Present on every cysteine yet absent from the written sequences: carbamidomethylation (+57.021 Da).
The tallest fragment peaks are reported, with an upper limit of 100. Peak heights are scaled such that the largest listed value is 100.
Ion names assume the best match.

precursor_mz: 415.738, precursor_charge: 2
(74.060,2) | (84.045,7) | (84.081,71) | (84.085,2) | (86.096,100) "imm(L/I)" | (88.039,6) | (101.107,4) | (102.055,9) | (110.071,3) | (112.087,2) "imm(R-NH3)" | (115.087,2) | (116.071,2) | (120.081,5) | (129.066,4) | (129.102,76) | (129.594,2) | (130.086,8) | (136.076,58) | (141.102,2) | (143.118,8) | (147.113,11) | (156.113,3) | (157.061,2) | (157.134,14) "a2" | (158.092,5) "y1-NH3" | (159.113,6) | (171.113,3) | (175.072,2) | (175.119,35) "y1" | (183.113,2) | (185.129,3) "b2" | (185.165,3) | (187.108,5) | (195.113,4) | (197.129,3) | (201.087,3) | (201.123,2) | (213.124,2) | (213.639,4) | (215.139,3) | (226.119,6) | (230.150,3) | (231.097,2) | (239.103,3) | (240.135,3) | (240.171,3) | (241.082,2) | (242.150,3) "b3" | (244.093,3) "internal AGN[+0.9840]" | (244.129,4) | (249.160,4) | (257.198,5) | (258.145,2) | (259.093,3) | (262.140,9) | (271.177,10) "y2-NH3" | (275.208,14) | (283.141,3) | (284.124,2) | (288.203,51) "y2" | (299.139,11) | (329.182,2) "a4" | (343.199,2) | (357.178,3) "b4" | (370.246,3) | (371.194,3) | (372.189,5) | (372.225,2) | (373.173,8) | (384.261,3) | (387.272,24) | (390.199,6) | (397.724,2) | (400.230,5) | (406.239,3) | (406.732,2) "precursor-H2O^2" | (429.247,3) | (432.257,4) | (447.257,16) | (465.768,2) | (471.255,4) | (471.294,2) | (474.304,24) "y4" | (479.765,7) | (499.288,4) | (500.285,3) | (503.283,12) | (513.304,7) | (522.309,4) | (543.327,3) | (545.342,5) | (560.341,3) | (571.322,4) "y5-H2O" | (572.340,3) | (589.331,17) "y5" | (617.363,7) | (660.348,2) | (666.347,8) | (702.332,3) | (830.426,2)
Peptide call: LAGN[+0.9840]VSIR, more likely than not or LAGN[+0.9840]SVIR, less likely
The order of two neighbouring residues is in doubt.

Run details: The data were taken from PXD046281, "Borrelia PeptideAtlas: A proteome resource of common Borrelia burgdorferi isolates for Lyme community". Sample: Borreliella burgdorferi. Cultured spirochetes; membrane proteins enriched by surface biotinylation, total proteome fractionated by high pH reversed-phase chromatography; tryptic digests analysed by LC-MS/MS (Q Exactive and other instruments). Experimental condition: run type: fraction series; strain: B31-5A4; extract: total proteome, high pH reversed-phase fractionation; fraction: fraction 7.